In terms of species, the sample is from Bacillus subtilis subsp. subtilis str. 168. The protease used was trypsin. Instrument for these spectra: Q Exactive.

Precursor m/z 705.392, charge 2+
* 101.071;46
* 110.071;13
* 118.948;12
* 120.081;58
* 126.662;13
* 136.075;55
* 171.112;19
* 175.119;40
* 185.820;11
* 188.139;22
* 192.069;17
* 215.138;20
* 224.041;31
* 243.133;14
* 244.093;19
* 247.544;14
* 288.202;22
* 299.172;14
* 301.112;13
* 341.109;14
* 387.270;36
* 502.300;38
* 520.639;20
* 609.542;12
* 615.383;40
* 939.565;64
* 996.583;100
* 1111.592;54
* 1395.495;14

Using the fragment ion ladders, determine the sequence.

From precursor m/z 705.392 and charge 2+, the neutral mass comes to 1408.769 Da.

From a start of water plus a proton (19.018), the y ions read from the C-terminal end:
y1 175.119: +156.101 = R
y2 288.202: +113.083 = L/I
y3 387.270: +99.068 = V
y4 502.300: +115.030 = D
y5 615.383: +113.083 = L/I
y 939.565: +324.182 = an open gap
y 996.583: +57.018 = G
y 1111.592: +115.009 = D
The last y ion falls 298.18 short of MH+, which corresponds to an open gap

The b series goes from the N-terminus, and its starting value is a proton (1.007):
b2 171.112: +170.105 = a mass that would fit A + V, or G + L/I
b3 299.172: +128.060 = Q

Result: [170.105]QDG[324.182]LDVLR, incomplete where a mass is shown. I and L are not distinguished.

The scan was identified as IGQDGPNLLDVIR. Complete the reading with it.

IG weighs 170.106, for the gap of 170.105.
PNL weighs 324.180, for the gap of 324.182.
Whole peptide: calculated 1408.767 Da, measured 1408.769.

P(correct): 99%
Peak annotations:
175.119 → y1
288.202 → y2
387.270 → y3
502.300 → y4
615.383 → y5
939.565 → y8
996.583 → y9
1111.592 → y10
171.112 → b2
299.172 → b3
244.093 → internal QD
301.112 → internal GQD
101.071 → imm. Q